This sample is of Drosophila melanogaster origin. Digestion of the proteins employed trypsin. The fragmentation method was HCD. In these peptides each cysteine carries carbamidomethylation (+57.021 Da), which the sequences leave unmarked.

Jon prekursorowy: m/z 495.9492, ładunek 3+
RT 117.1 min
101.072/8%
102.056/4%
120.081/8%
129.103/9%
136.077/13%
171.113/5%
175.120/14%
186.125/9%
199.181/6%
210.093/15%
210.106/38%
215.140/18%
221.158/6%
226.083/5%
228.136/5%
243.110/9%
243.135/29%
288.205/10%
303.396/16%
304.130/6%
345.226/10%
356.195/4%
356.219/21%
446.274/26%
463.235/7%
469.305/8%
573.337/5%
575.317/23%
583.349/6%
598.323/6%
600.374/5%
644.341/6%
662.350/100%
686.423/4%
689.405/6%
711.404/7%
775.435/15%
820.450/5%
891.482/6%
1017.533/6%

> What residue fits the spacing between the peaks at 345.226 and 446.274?
Between the peaks lies a gap of 101.048, matching threonine (T), for which the residue mass is 101.048.

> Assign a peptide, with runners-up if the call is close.
  IELINQLSETGLR (0.99)

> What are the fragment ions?
175.120 → y1
288.205 → y2
345.226 → y3
446.274 → y4
575.317 → y5
662.350 → y6
775.435 → y7
1017.533 → y9
243.135 → b2
356.219 → b3
469.305 → b4
583.349 → b5
711.404 → b6
644.341 → y6-H2O
215.140 → a2
171.113 → int GL
228.136 → int IN
243.110 → int NQ
356.195 → int INQ
101.072 → imm(Q)
102.056 → imm(E)
Likely also present: NVANPTAMLLCGVK (3+), giving y4 463.235, y6 689.405, y7 820.450, y8 891.482